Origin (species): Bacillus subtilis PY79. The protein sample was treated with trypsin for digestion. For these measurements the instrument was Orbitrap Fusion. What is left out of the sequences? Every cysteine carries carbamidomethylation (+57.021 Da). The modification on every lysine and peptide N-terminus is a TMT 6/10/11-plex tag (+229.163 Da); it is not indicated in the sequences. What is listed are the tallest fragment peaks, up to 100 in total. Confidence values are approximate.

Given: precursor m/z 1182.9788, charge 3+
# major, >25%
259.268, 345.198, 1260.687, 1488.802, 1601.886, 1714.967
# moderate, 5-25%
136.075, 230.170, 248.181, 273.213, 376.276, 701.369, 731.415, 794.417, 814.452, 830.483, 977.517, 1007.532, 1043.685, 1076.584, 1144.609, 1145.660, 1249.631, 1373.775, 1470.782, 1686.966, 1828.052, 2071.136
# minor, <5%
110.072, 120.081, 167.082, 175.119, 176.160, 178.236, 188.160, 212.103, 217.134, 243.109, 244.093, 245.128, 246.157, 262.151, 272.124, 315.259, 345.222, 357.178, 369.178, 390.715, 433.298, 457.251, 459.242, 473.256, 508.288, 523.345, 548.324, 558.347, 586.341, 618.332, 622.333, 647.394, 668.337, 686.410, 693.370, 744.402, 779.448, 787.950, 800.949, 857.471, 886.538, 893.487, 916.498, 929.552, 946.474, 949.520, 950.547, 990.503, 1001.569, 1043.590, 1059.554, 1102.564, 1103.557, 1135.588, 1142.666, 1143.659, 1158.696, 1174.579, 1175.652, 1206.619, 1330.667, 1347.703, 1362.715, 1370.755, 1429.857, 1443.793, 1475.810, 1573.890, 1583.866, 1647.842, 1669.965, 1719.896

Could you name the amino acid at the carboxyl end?
Lysine (K).

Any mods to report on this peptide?
None to report.

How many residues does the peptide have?
Residue count: 25.

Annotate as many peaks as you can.
- y1 +K, 376.276
- y2 +F, 523.345
- y3 +Y, 686.410
- y5 +DK, 1158.696
- y8 +SAI, 1429.857
- b1 +D, 345.198
- b2 +Q, 473.256
- b3 +L, 586.341
- b4 +D, 701.369
- b5 +L, 814.452
- b6 +Y, 977.517
- b7 +V, 1076.584
- b8 +V, 1175.652
- b10 +GD, 1347.703
- b7-NH3, 1059.554
- b10-NH3, 1330.667
- a3, 558.347
- a6, 949.520
- int. VGD, 272.124
- int. QLD, 357.178
- imm(F), 120.081
- imm(Y), 136.075
- whole tag, 230.170

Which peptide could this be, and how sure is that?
{"DQLDLYVVGDVDSNQVQSAIDKYFK": "90%"}

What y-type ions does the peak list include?
y1, y2, y3, y5 and y8.